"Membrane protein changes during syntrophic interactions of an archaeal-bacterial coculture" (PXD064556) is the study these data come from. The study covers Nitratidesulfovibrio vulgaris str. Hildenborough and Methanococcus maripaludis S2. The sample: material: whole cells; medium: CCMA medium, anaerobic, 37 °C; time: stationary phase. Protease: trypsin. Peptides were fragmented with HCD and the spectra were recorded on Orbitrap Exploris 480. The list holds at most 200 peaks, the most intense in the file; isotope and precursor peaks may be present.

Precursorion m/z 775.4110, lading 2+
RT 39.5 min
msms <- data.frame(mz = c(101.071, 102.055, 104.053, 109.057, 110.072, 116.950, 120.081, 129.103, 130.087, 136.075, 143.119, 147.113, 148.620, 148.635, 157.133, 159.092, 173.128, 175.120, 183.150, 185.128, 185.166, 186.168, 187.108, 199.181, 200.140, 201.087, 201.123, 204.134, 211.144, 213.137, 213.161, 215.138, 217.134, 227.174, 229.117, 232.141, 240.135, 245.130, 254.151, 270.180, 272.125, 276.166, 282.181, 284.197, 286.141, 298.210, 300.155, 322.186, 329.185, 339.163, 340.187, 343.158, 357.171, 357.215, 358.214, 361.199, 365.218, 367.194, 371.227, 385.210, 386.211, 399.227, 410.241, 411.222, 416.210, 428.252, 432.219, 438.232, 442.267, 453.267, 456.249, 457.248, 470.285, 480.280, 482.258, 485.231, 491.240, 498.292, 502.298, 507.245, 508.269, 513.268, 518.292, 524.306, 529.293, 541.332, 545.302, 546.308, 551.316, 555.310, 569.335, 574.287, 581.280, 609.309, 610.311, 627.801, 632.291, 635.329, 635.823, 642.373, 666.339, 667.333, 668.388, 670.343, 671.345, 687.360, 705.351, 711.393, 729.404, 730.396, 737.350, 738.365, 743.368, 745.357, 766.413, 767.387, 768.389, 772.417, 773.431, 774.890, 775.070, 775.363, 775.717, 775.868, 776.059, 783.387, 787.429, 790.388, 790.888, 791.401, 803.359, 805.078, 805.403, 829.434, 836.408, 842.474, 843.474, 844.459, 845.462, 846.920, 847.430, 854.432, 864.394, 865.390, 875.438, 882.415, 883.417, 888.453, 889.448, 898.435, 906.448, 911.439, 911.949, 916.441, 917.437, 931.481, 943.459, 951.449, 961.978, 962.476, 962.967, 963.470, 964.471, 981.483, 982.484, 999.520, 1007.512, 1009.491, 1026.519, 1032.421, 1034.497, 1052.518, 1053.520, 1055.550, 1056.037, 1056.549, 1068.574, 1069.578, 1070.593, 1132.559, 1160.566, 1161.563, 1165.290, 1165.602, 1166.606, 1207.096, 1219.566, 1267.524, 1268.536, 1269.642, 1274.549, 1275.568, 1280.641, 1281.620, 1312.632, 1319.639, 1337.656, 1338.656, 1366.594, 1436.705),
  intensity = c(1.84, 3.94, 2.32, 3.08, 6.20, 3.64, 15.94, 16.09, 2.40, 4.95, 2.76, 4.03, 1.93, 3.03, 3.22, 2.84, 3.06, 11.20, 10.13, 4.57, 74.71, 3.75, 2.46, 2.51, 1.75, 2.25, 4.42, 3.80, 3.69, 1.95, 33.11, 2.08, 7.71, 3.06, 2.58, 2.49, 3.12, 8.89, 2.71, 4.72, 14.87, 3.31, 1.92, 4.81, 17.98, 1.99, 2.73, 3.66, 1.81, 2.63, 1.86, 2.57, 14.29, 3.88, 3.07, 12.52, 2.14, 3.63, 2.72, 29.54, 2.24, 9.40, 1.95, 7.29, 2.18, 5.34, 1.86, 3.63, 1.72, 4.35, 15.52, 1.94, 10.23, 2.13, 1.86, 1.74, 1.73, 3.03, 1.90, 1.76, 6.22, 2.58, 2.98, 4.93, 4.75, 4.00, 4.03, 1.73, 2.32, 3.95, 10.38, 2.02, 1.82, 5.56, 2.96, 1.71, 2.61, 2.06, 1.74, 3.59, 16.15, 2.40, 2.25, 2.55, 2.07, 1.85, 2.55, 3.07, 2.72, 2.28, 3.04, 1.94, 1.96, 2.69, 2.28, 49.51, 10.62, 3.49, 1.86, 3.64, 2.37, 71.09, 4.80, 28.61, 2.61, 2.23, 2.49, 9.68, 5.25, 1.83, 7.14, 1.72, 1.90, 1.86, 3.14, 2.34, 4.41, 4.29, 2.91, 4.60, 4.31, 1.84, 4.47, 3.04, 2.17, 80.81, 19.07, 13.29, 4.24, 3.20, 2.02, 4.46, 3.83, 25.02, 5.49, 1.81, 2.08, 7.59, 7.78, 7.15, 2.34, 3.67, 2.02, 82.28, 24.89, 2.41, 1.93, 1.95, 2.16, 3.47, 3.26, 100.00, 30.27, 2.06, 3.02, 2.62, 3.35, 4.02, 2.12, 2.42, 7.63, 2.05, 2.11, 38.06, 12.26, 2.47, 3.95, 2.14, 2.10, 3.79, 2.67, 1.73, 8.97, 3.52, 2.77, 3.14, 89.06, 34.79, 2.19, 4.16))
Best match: LVGDLAVDTGTWFR
Confidence: confident, 99%
Alternatives: nothing close
Monoisotopic mass: 1548.7936 Da; Error: +8.9 ppm; Protein: succinate dehydrogenase (frdB, Q726C8); Residues: 98-111; Protein's organism: Nitratidesulfovibrio vulgaris; Precursor neutral mass: 1548.807 Da; Order taken from the database: none
What each peak is:
1052.518: y9
1337.656: y12
981.483: y8
882.415: y7
185.166: a2
767.387: y6
1165.602: y10
1338.656: y12 iso1
213.161: b2
1053.520: y9 iso1
385.210: b4
982.484: y8 iso1
883.417: y7 iso1
286.141: internal-GDL
666.339: y5
120.081: immonium F
272.125: internal-VGD
1166.606: y10 iso1
175.120: y1
768.389: y6 iso1
569.335: b6
399.227: internal-DLAV
1280.641: y11
508.269: y3
609.309: y4
284.197: internal-LAV
270.180: b3
185.128: internal-LA
864.394: y7-18
201.123: internal-DL-28
1436.705: y13
357.215: a4
186.168: a2 iso1
322.186: y2
367.194: b4-18
1034.497: y9-18
157.133: internal-LA-28
1319.639: y12-18
498.292: b5
610.311: y4 iso1
159.092: immonium W
300.155: internal-DLA
229.117: internal-DL
551.316: b6-18
766.413: prec-18^2
386.211: b4 iso1
480.280: b5-18
491.240: y8^2
Looks chimeric with: ETERETGIPFITDVQDEFAK, 3+, precursor 775.72. Ions: y1 147.113, y3 365.218, y6 737.350, b7 803.359, b8 916.441, y8 951.449, b10 1160.566